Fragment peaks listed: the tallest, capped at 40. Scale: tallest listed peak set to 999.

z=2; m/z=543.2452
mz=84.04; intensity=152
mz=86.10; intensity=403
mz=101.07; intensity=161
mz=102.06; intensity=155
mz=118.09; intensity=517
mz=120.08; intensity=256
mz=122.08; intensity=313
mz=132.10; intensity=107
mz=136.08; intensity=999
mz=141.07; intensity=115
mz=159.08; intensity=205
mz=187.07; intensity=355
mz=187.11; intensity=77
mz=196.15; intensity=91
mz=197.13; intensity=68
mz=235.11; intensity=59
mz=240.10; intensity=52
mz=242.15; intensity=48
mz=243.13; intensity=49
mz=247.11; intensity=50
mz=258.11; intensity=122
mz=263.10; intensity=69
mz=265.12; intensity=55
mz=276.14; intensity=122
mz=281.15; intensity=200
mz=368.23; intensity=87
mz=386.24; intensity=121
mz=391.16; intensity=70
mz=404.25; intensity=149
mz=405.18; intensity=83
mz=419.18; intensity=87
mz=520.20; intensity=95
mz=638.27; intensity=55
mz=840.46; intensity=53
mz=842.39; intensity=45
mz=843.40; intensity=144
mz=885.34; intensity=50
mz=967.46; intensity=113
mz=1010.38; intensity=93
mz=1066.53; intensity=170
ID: GEVDFQEYV
Match probability: 0.90
Molecular formula: C49H68N10O18
Precursor error: +4.2 ppm
Share of listed intensity explained: 59%
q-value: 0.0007
From protein: Protein S100-A1 (S100A1, P23297)
Location: 68-76
Protein's organism: Homo sapiens
Measured neutral mass: 1084.476 Da
Fragment ions: 136.08 is immonium Y | 118.09 is y1 | 187.07 is b2 | 120.08 is immonium F | 159.08 is a2 | 281.15 is y2 | 101.07 is immonium Q | 102.06 is immonium E | 84.04 is immonium E-H2O | 258.11 is int. QE | 276.14 is int. FQ | 520.20 is int. DFQE | 405.18 is int. FQE | 391.16 is int. DFQ | 263.10 is int. DF | 235.11 is int. DF-CO | 240.10 is int. QE-H2O

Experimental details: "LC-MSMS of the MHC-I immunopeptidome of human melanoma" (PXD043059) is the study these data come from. Source organism: Homo sapiens. The study maps the MHC class I immunopeptidome of human melanoma to identify tumor antigens for immunotherapy. HLA class I-bound peptides were immunopurified and sequenced by LC-MS/MS, and the peptides were identified against sample-specific databases built from RNA-sequencing. The deposited runs come from several melanoma samples (cell lines or tumor tissues), each injected once or twice, with no treatment groups. Sample details: extract: MHC class I immunoprecipitated peptides. These peptides were analyzed without prior protease digestion. Data were collected on orbitrap.